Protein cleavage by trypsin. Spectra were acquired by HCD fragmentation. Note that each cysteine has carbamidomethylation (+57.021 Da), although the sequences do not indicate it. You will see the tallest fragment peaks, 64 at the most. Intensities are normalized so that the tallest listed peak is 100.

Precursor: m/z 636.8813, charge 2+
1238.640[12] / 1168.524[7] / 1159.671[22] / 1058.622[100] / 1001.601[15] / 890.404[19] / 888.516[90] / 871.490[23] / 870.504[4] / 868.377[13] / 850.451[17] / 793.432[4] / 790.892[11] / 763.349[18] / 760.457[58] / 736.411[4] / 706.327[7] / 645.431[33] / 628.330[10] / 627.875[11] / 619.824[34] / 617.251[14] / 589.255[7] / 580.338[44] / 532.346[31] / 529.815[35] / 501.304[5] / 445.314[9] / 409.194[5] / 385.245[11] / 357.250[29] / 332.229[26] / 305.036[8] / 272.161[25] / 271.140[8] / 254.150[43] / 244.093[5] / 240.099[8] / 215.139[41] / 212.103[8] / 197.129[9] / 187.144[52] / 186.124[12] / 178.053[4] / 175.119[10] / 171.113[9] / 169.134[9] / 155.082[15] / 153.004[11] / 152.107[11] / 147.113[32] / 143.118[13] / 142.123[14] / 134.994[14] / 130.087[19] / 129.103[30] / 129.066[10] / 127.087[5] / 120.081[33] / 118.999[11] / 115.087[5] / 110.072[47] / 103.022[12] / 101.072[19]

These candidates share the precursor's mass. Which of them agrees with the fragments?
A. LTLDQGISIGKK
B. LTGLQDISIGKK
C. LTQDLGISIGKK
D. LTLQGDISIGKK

LTGLQDISIGKK (B). The b and y ion matches total 11 for A, 17 for B, 11 for C and 12 for D.

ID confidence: firm
Identified fragments:
imm Q 101.072
y1-H2O 129.103
y1-NH3 130.087
int GL-CO 143.118
y1 147.113
int GL 171.113
int GK 186.124
a2 187.144
b2-H2O 197.129
b2 215.139
int QD 244.093
b3-H2O 254.150
b3 272.161
y3 332.229
a4 357.250
b4 385.245
y4 445.314
y9 2+ 501.304
y10 2+ 529.815
y5 532.346
y11 2+ 580.338
precursor-H2O 2+ 627.875
b6 628.330
y6 645.431
y7 760.457
y8-H2O 870.504
y8-NH3 871.490
y8 888.516
y9 1001.601
y10 1058.622
y11 1159.671